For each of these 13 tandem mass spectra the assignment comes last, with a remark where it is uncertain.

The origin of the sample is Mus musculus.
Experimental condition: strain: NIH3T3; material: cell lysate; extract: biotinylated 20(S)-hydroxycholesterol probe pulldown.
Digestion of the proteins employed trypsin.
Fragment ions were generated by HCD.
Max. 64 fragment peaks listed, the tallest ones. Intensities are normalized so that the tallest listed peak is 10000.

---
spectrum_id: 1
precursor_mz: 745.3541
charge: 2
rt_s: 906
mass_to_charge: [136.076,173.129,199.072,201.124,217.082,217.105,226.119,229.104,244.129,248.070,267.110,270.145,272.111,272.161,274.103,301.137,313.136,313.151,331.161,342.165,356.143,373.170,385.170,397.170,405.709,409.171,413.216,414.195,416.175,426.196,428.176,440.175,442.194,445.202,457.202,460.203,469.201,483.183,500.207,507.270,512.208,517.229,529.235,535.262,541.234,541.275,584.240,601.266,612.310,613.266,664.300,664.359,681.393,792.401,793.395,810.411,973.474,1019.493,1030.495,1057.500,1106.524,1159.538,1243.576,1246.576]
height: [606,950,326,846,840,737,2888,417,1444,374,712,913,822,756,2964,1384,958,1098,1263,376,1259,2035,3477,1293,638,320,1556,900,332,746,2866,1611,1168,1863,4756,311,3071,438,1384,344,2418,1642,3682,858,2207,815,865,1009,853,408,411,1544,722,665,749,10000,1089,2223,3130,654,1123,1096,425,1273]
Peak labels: 413.216 y3 +HEK, 541.275 y4 +Q, 612.310 y5 +A, 810.411 y7 +PT, 405.709 y7^2+, 973.474 y8 +Y, 1030.495 y9 +G, 1159.538 y10 +E, 1246.576 y11 +S, 244.129 b2 +(+43.01)-SL, 331.161 b3 +S, 460.203 b4 +E, 517.229 b5 +G, 792.401 y7-18, 226.119 b2-18, 313.151 b3-18, 442.194 b4-18, 270.145 internal PTA, 274.103 internal SEG, 535.262 internal PTAQH, 136.076 imm Y
Peptide call: (+43.01)-SLSEGYPTAQHEK
Probability correct: 0.90
Mods: carbamylation on the N-terminus
Formula: C63H96N18O24
Calculated monoisotopic mass: 1488.6845 Da
Error: +6.1 ppm
Backbone bonds with an ion: 8 of 12
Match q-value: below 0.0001
Neutral mass: 1488.694 Da

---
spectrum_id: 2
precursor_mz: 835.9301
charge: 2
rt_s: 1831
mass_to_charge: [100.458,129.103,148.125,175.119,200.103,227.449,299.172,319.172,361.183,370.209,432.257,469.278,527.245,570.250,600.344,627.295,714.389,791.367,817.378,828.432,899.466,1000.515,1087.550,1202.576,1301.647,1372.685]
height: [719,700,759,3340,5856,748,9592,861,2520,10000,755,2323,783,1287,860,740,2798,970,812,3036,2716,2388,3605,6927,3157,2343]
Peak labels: 175.119 y1 +R, 319.172 y3 +GS, 432.257 y4 +L, 600.344 y6 +PA, 714.389 y8 +GG, 828.432 y9 +N, 899.466 y10 +A, 1000.515 y11 +T, 1087.550 y12 +S, 1202.576 y13 +D, 1301.647 y14 +V, 1372.685 y15 +A, 200.103 b2 +(+43.01)-GV, 299.172 b3 +V, 370.209 b4 +A, 469.278 b5 +V
Peptide call: (+43.01)-GVVAVDSTANGGPALGSR
Probability correct: 0.90
Mods: carbamylation on the N-terminus
Formula: C68H115N23O26
Calculated monoisotopic mass: 1669.8384 Da
Error: +4.4 ppm
Backbone bonds with an ion: 13 of 17
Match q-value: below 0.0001
Neutral mass: 1669.846 Da

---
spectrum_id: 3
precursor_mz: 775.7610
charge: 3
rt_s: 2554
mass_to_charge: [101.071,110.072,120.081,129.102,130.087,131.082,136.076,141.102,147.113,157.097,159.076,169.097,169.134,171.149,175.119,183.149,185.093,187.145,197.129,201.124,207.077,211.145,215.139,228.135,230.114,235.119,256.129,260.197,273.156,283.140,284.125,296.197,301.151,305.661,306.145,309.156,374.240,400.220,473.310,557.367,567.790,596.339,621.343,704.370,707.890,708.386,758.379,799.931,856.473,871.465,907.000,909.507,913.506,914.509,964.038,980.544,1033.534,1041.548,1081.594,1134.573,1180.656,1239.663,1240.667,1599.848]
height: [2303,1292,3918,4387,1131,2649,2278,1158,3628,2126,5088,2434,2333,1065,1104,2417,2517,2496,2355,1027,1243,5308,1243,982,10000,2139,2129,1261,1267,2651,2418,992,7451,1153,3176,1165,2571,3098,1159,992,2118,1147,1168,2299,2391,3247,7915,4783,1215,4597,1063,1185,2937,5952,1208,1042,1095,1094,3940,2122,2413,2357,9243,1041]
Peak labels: no ion series assigned
Peptide call: not identified
Neutral mass: 2324.261 Da

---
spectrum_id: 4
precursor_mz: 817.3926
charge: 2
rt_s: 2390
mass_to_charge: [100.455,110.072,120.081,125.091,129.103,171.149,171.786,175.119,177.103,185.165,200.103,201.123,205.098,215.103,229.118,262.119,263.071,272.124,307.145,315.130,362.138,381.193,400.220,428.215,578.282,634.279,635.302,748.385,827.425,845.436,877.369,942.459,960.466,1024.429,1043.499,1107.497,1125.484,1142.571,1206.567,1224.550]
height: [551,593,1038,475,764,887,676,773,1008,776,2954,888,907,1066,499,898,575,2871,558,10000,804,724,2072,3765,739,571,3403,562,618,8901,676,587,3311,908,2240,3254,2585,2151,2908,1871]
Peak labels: 578.282 y6, 635.302 y7 +G, 748.385 y8 +L, 845.436 y9 +P, 960.466 y10 +D, 1107.497 y11 +M(+15.99), 1206.567 y12 +V, 200.103 b2 +(+43.01)-GV, 315.130 b3 +D, 428.215 b4 +I, 129.103 y1-18, 201.123 y2-17, 827.425 y9-18, 942.459 y10-18, 1043.499 y11-64, 1142.571 y12-64, 400.220 a4, 215.103 internal VD, 229.118 internal DI, 263.071 internal M(+15.99)D, 362.138 internal VM(+15.99)D
Peptide call: (+43.01)-GVDIVM(+15.99)DPLGGSDTAK
Probability correct: 0.90
Mods: carbamylation on the N-terminus and oxidation on M6
Formula: C67H112N18O27S
Calculated monoisotopic mass: 1632.7665 Da
Error: +2.5 ppm
Backbone bonds with an ion: 9 of 15
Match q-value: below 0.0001
Neutral mass: 1632.771 Da

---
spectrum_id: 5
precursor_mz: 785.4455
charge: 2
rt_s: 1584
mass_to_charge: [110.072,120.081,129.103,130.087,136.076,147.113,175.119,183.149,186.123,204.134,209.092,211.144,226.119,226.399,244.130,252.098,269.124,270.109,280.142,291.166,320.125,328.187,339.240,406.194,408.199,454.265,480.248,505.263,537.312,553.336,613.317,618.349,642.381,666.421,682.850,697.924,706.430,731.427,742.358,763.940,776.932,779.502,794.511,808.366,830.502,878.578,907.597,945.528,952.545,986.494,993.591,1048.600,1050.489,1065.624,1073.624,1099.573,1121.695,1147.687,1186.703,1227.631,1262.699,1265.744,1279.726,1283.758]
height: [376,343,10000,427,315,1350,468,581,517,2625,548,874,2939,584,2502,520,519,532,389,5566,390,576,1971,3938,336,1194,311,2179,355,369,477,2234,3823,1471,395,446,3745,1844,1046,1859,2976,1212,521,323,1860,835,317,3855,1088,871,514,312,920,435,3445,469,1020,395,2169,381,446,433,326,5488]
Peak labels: 147.113 y1 +K, 204.134 y2 +G, 291.166 y3 +S, 406.194 y4 +D, 505.263 y5 +V, 618.349 y6 +I, 731.427 y7 +I, 830.502 y8 +V, 945.528 y9 +D, 1073.624 y10 +K, 537.312 y10^2+, 1186.703 y11 +L, 1283.758 y12 +P, 642.381 y12^2+, 706.430 y13^2+ +K, 952.545 b8, 1065.624 b9 +I, 1279.726 b11 +VD, 129.103 y1-18, 130.087 y1-17, 186.123 y2-18, 1265.744 y12-18, 697.924 y13-17^2+, 269.124 b2-18, 270.109 b2-17, 480.248 b4-17, 1048.600 b9-17, 1262.699 b11-17, 776.932 prec-17^2+, 183.149 internal PL-28, 211.144 internal PL, 244.130 internal KD, 328.187 internal DVI, 339.240 internal KPL, 454.265 internal PLKD, 553.336 internal PLKDV, 666.421 internal PLKDVI
Peptide call: (+43.01)-DKPLKDVIIVDSGK
Probability correct: 0.85
Runners-up: another sequence or form (0.15)
Mods: carbamylation on the N-terminus
Formula: C69H120N18O23
Calculated monoisotopic mass: 1568.8774 Da
Error: -0.6 ppm
Backbone bonds with an ion: 13 of 13
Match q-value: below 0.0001
Neutral mass: 1568.876 Da

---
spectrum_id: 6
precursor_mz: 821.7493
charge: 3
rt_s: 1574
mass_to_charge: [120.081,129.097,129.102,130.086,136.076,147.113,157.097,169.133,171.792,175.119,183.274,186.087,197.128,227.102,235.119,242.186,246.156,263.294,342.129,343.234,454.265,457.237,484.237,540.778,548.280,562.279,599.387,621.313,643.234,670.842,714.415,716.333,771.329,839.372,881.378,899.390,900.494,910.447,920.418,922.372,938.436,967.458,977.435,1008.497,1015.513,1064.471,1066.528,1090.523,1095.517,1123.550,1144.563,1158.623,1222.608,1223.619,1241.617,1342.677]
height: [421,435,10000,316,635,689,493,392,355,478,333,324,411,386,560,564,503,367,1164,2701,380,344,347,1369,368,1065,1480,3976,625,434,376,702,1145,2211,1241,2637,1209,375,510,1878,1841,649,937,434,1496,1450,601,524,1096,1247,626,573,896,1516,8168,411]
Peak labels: 147.113 y1 +K, 343.234 y3 +PV, 599.387 y5 +KQ, 714.415 y6 +D, 900.494 y7 +W, 1015.513 y8 +D, 1144.563 y9 +E, 1241.617 y10 +P, 621.313 y10^2+, 670.842 y11^2+ +V, 157.097 b1 +(+43.01)-I, 1123.550 b9, 562.279 b9^2+, 130.086 y1-17, 454.265 y4-17, 1158.623 b10-64, 129.102 a1, 169.133 internal VP-28, 197.128 internal VP, 227.102 internal PE, 235.119 internal PH, 342.129 internal PED, 643.234 internal PEDWD, 771.329 internal PEDWDK
Peptide call: (+43.01)-IKPHLM(+15.99)SQEVPEDWDKQPVK
Probability correct: 0.40
Runners-up: another sequence or form (0.60)
Neutral mass: 2462.226 Da

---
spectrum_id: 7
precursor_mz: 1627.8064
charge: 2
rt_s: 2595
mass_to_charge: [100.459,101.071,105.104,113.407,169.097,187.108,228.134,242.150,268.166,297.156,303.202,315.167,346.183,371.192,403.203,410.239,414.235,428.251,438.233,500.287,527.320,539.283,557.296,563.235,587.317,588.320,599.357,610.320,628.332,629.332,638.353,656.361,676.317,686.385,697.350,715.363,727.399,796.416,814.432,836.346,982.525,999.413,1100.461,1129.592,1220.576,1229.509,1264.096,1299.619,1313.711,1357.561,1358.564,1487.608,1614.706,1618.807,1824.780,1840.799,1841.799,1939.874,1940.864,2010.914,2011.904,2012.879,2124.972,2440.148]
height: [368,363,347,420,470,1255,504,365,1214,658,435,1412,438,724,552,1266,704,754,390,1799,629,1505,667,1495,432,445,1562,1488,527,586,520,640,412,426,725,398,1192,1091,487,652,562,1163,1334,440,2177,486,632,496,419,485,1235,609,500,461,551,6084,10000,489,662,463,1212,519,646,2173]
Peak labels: 346.183 y3 +NGR, 403.203 y4 +G, 563.235 y5 +C(+57.02), 676.317 y6 +I, 836.346 y7 +C(+57.02), 999.413 y8 +Y, 1100.461 y9 +T, 1229.509 y10 +E, 1358.564 y11 +Q(+0.98), 1487.608 y12 +E, 1841.799 y15 +PEK, 1940.864 y16 +V, 2011.904 y17 +A, 2124.972 y18 +L, 2440.148 y21 +PAF, 1220.576 y21^2+, 1264.096 y22^2+ +S, 1299.619 y23^2+ +A, 187.108 b2 +VS, 414.235 b4 +VQ, 527.320 b5 +L, 656.361 b6 +E, 727.399 b7 +A, 814.432 b8 +S, 982.525 b10 +PA, 1129.592 b11 +F, 1313.711 b13 +LA, 1824.780 y15-17, 169.097 b2-18, 268.166 b3-18, 638.353 b6-18, 796.416 b8-18, 228.134 internal VQ, 242.150 internal QL, 297.156 internal SVQ-18, 315.167 internal SVQ, 371.192 internal QLE, 428.251 internal SVQL, 500.287 internal PAFLA, 599.357 internal PAFLAV, 101.071 imm Q
Peptide call: VSVQLEASPAFLAVPEKEQ(+0.98)ETYC(+57.02)IC(+57.02)GNGR picked at isotope +1
Probability correct: 0.90
Mods: deamidation on Q19, carbamidomethylation on C23 and carbamidomethylation on C25
Formula: C140H221N37O48S2
Calculated monoisotopic mass: 3252.5431 Da
Backbone bonds with an ion: 21 of 28
Neutral mass: 3253.598 Da (M+1 peak)

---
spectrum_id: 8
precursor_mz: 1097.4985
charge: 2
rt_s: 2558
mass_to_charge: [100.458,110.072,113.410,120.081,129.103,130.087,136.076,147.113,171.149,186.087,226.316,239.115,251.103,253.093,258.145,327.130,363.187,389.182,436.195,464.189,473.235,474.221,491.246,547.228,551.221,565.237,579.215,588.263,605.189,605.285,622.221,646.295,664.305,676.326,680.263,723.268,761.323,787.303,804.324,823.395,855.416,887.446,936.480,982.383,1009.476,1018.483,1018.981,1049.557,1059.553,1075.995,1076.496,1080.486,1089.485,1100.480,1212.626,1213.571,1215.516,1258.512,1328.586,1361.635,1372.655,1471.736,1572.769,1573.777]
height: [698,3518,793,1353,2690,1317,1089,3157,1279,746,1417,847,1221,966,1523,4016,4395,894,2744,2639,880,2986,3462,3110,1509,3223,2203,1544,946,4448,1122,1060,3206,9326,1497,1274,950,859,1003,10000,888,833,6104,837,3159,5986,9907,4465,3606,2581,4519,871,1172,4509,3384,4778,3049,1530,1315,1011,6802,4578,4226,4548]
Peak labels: 147.113 y1 +K, 363.187 y3 +SE, 491.246 y4 +Q, 605.285 y5 +N, 676.326 y6 +A, 823.395 y7 +F, 936.480 y8 +L, 1049.557 y9 +L, 1212.626 y10 +Y, 1372.655 y11 +C(+57.02), 1471.736 y12 +V, 1572.769 y13 +T, 855.416 y14^2+ +H, 1018.483 y17^2+ +PND, 622.221 b5, 723.268 b6 +T, 1258.512 b10, 129.103 y1-18, 130.087 y1-17, 258.145 y2-18, 473.235 y4-18, 474.221 y4-17, 588.263 y5-17, 1009.476 y17-18^2+, 605.189 b5-17, 804.324 b7-18, 186.087 internal AN, 239.115 internal HT, 253.093 internal DH, 327.130 internal PND, 464.189 internal PNDH, 565.237 internal PNDHT, 664.305 internal PNDHTV, 110.072 imm H, 120.081 imm F, 136.076 imm Y, 1018.981 y17^2+ isotope, 1573.777 y13 isotope
Peptide call: (+43.01)-DPNDHTVC(+57.02)YLLFANQSEK
Probability correct: 0.75
Runners-up: another sequence or form (0.25)
Neutral mass: 2192.982 Da

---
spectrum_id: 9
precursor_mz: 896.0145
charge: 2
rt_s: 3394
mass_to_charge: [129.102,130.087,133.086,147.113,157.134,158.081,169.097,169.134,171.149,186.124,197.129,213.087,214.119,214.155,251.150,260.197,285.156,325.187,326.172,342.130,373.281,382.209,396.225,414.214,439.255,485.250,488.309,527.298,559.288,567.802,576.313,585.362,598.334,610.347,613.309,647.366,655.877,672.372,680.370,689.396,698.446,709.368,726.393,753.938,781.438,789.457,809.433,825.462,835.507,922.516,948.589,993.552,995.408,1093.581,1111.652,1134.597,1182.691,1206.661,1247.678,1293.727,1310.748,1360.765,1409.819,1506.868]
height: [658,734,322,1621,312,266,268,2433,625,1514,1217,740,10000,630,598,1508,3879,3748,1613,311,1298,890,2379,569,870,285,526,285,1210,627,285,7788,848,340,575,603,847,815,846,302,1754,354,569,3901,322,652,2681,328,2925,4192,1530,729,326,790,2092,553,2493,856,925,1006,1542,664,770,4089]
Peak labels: 147.113 y1 +K, 260.197 y2 +I, 373.281 y3 +I, 488.309 y4 +D, 585.362 y5 +P, 698.446 y6 +I, 835.507 y7 +H, 948.589 y8 +L, 1111.652 y9 +Y, 1182.691 y10 +A, 1310.748 y11 +Q, 655.877 y11^2+, 1409.819 y12 +V, 1506.868 y13 +P, 753.938 y13^2+, 789.457 y14^2+ +A, 214.119 b2 +(+43.01)-GL, 285.156 b3 +A, 382.209 b4 +P, 680.370 b7 +VQA, 1093.581 b10 +YLH, 1206.661 b11 +I, 129.102 y1-18, 130.087 y1-17, 1293.727 y11-17, 647.366 y11-17^2+, 186.124 a2, 169.097 internal AP, 169.134 internal PV-28, 197.129 internal PV, 213.087 internal PD, 251.150 internal LH, 325.187 internal PVQ, 326.172 internal IPD, 396.225 internal APVQ, 414.214 internal YLH, 439.255 internal IPDI, 485.250 internal AYLH, 527.298 internal YLHI, 559.288 internal PVQAY, 672.372 internal PVQAYL
Peptide call: (+43.01)-GLAPVQAYLHIPDIIK
Probability correct: 0.85
Runners-up: another sequence or form (0.15)
Mods: carbamylation on the N-terminus
Formula: C84H135N21O22
Calculated monoisotopic mass: 1790.0091 Da
Error: +3.0 ppm
Backbone bonds with an ion: 14 of 15
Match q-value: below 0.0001
Neutral mass: 1790.014 Da

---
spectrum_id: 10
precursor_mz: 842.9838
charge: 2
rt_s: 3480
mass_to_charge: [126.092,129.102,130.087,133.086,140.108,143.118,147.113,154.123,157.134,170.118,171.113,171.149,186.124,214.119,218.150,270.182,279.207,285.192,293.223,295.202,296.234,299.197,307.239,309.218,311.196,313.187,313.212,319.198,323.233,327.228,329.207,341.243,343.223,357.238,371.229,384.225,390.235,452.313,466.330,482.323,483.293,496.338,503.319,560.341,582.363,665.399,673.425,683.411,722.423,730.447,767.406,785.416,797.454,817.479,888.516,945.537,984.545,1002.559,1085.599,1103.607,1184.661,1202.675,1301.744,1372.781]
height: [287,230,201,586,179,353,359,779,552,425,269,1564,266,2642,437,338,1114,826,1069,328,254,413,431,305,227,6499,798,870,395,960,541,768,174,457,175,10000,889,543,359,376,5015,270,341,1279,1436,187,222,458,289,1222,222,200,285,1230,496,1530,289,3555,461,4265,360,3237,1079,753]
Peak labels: 147.113 y1 +K, 218.150 y2 +A, 319.198 y3 +T, 390.235 y4 +A, 503.319 y5 +L, 560.341 y6 +G, 673.425 y7 +L, 730.447 y8 +G, 817.479 y9 +S, 888.516 y10 +A, 945.537 y11 +G, 1002.559 y12 +G, 1103.607 y13 +T, 1202.675 y14 +V, 1301.744 y15 +V, 1372.781 y16 +A, 214.119 b2 +(+43.01)-GL, 313.187 b3 +V, 384.225 b4 +A, 483.293 b5 +V, 582.363 b6 +V, 683.411 b7 +T, 797.454 b9 +GG, 129.102 y1-18, 130.087 y1-17, 984.545 y12-18, 1085.599 y13-18, 1184.661 y14-18, 665.399 b7-18, 722.423 b8-18, 186.124 a2, 285.192 a3, 143.118 internal VA-28, 171.113 internal VA, 270.182 internal VAV, 371.229 internal AVVT
Peptide call: (+43.01)-GLVAVVTGGASGLGLATAK
Probability correct: 0.90
Mods: carbamylation on the N-terminus
Formula: C73H129N21O24
Calculated monoisotopic mass: 1683.9519 Da
Error: +0.7 ppm
Backbone bonds with an ion: 17 of 18
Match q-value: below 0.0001
Neutral mass: 1683.953 Da

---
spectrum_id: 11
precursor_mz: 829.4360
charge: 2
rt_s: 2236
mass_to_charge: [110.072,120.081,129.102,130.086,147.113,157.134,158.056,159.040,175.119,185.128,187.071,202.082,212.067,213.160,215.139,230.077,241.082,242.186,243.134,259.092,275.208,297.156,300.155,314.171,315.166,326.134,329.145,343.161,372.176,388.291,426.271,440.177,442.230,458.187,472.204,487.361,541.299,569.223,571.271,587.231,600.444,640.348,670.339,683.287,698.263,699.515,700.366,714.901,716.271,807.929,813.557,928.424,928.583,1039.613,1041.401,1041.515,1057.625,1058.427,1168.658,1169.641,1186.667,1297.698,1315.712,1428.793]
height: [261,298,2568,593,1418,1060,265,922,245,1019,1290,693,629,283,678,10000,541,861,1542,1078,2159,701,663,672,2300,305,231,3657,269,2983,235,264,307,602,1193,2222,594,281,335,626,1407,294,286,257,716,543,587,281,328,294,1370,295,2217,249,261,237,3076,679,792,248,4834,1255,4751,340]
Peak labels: 175.119 y1 +R, 1057.625 y9, 1186.667 y10 +E, 1315.712 y11 +E, 1428.793 y12 +L, 714.901 y12^2+, 230.077 b2 +(+43.01)-AD, 343.161 b3 +L, 472.204 b4 +E, 1039.613 y9-18, 1168.658 y10-18, 1169.641 y10-17, 1297.698 y11-18, 212.067 b2-18, 202.082 a2, 315.166 a3, 215.139 internal LE-28, 241.082 internal EE-18, 243.134 internal LE, 259.092 internal EE, 372.176 internal LEE
Peptide call: (+43.01)-ADLEEVVKVC(+57.02)PSLR
Probability correct: 0.35
Runners-up: another sequence or form (0.65)
Neutral mass: 1656.857 Da

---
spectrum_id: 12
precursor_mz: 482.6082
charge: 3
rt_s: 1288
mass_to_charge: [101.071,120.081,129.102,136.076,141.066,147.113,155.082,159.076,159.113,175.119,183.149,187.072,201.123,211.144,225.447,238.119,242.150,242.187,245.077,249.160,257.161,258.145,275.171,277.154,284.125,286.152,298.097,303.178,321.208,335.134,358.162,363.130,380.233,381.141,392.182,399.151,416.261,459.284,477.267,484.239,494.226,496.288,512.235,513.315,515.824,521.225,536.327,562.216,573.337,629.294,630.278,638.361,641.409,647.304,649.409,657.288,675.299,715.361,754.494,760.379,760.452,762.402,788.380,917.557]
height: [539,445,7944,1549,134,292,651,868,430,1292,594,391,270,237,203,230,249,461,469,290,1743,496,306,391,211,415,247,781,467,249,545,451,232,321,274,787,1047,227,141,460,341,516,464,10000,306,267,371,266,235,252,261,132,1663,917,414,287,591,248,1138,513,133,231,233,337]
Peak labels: 175.119 y1 +R, 303.178 y2 +Q, 416.261 y3 +I, 513.315 y4 +P, 257.161 y4^2+, 641.409 y5 +K, 321.208 y5^2+, 754.494 y6 +L, 917.557 y7 +Y, 459.284 y7^2+, 515.824 y8^2+ +L, 573.337 y9^2+ +D, 286.152 y2-17, 496.288 y4-17, 284.125 b2-17, 399.151 b3-17, 512.235 b4-17, 675.299 b5-17, 788.380 b6-17, 183.149 internal PI-28, 211.144 internal PI, 242.150 internal IQ, 242.187 internal LK, 245.077 internal ED, 249.160 internal LY-28, 277.154 internal LY, 358.162 internal EDL, 392.182 internal DLY, 521.225 internal EDLY, 101.071 imm Q, 136.076 imm Y
Peptide call: (+43.01)-KEDLYLKPIQR
Probability correct: 0.80
Runners-up: another sequence or form (0.20)
Neutral mass: 1444.803 Da

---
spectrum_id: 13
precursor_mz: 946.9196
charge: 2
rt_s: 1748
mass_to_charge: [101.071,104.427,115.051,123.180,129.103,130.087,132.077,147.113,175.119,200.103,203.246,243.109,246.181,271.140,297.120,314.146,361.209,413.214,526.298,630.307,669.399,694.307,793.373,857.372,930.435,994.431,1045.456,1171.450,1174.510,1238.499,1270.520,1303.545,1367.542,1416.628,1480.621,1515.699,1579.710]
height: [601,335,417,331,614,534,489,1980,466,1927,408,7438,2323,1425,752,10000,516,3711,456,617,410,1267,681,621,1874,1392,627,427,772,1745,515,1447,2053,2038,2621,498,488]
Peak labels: 147.113 y1 +K, 246.181 y2 +V, 361.209 y3 +D, 694.307 y6 +GM(+15.99)E, 857.372 y7 +Y, 994.431 y8 +H, 1238.499 y10 +ED, 1367.542 y11 +E, 1480.621 y12 +L, 115.051 b1 +(+43.01)-A, 243.109 b2 +Q, 314.146 b3 +A, 413.214 b4 +V, 526.298 b5 +L, 129.103 y1-18, 130.087 y1-17, 630.307 y6-64, 793.373 y7-64, 930.435 y8-64, 1045.456 y9-64, 1303.545 y11-64, 1416.628 y12-64, 1515.699 y13-64, 297.120 b3-17, 200.103 internal QA, 101.071 imm Q
Peptide call: (+43.01)-AQAVLEEDHYGM(+15.99)EDVK
Probability correct: 0.90
Mods: carbamylation on the N-terminus and oxidation on M12
Formula: C79H121N21O31S
Calculated monoisotopic mass: 1891.8258 Da
Error: -0.6 ppm
Backbone bonds with an ion: 12 of 15
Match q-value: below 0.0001
Neutral mass: 1891.825 Da